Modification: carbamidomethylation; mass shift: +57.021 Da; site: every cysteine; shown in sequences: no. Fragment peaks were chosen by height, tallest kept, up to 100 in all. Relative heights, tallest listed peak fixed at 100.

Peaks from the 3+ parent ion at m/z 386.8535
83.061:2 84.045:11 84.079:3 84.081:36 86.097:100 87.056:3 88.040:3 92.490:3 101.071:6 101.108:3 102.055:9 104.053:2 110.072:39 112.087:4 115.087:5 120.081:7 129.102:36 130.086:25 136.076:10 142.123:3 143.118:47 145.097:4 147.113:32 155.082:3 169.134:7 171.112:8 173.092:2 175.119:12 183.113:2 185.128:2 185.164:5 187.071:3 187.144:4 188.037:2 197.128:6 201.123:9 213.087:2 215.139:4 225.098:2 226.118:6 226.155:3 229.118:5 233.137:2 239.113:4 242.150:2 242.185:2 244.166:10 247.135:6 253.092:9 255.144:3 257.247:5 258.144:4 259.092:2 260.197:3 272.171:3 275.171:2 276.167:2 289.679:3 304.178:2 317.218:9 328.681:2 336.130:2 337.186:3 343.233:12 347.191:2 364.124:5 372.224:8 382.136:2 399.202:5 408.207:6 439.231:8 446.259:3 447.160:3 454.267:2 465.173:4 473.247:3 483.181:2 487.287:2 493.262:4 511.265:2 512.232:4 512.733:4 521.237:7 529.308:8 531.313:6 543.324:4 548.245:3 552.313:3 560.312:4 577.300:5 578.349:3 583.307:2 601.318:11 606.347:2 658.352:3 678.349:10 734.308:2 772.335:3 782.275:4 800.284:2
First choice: VEDHTMEGLK
Est. probability: 0.99
Modified residues: none | Calculated monoisotopic mass: 1157.5387 Da | Error: -0.0 ppm | Share of listed intensity explained: 51% | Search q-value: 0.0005 | From protein: Very long-chain specific acyl-CoA dehydrogenase, mitochondrial (ACADVL, A0A671WET0) | Residues: 132-141 | Measured neutral mass: 1157.539 Da | Residues whose order the peaks leave open: V1-E2
Fragment annotation: 84.05 [immonium E-H2O], 84.08 [immonium K-NH3], 86.10 [immonium L/I], 88.04 [immonium D], 101.11 [immonium K], 102.06 [immonium E], 104.05 [immonium M], 110.07 [immonium H], 129.10 [y1-H2O], 130.09 [y1-NH3], 147.11 [y1], 201.12 [a2], 229.12 [b2], 242.19 [y2-H2O], 260.20 [y2], 317.22 [y3], 364.12 [internal-EDH-H2O], 382.14 [internal-EDH], 399.20 [y7-H2O++], 408.21 [y7++], 446.26 [y4], 483.18 [internal-EDHT], 521.24 [y9-H2O++], 577.30 [y5], 678.35 [y6]

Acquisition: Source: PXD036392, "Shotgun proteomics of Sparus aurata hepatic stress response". Species of origin: Sparus aurata. Experimental condition: material: liver; trial: net handling; time: 45 days. The enzyme used for digestion was trypsin. MS instrument: Q Exactive.